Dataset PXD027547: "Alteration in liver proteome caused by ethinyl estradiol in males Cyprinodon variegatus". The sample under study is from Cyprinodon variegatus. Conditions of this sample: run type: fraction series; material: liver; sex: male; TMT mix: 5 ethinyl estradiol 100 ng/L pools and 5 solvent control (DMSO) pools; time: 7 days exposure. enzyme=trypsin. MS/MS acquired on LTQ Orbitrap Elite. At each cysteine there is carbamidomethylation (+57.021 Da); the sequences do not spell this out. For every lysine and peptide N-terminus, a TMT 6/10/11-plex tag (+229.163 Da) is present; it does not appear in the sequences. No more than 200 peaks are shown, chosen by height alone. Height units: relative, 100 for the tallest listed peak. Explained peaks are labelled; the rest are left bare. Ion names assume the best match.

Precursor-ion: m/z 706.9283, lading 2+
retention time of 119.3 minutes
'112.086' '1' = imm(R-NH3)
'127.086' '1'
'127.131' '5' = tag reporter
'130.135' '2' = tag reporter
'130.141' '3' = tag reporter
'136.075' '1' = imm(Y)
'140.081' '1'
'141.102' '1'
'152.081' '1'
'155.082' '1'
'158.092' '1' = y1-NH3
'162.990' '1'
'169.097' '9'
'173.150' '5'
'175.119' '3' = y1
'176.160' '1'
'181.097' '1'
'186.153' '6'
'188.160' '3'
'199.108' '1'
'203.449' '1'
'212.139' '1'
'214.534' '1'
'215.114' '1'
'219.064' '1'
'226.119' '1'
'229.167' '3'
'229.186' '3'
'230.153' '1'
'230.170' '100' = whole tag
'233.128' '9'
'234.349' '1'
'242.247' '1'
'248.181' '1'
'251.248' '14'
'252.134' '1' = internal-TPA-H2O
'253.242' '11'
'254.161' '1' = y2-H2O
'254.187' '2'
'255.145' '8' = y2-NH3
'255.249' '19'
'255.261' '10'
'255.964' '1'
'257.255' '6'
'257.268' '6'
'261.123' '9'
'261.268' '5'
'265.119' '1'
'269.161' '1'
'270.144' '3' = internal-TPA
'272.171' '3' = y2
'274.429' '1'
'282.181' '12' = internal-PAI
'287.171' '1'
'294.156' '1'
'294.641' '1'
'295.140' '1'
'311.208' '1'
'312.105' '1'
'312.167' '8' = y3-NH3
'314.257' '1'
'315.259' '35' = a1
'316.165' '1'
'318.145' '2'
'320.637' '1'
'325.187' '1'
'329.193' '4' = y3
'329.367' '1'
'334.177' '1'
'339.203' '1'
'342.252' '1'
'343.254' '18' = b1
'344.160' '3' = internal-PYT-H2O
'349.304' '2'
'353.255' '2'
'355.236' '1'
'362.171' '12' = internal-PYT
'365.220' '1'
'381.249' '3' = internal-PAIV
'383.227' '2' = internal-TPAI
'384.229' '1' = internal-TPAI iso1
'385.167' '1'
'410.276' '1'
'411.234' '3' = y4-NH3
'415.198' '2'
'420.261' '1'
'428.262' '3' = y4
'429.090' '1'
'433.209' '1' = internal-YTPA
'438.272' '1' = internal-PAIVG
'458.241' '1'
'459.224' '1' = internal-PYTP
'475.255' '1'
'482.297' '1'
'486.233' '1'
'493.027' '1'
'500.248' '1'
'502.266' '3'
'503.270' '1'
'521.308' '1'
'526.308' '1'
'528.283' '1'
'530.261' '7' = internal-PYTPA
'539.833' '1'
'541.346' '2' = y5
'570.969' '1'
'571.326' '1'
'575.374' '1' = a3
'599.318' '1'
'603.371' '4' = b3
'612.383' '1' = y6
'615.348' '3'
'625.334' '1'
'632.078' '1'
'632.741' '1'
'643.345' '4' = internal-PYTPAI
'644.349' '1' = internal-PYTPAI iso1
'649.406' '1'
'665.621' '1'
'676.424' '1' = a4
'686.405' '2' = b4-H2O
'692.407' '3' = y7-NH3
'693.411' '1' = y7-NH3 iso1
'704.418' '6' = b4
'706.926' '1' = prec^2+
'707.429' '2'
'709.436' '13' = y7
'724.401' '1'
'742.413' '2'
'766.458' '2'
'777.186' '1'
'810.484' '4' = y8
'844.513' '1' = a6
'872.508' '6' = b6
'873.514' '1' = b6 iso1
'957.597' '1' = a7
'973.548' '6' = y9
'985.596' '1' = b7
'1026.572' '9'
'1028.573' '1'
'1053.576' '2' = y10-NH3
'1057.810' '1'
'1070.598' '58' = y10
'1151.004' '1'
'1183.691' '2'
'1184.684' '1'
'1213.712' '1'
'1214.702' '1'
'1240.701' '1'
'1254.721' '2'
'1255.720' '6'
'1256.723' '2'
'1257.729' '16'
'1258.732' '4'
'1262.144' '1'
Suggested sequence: IPYTPAIVGPR (0.99)
Mods: only the fixed ones; Theoretical neutral mass: 1411.8390 Da; Bond coverage: 10 of 10; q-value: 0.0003; Precursor neutral mass: 1411.842 Da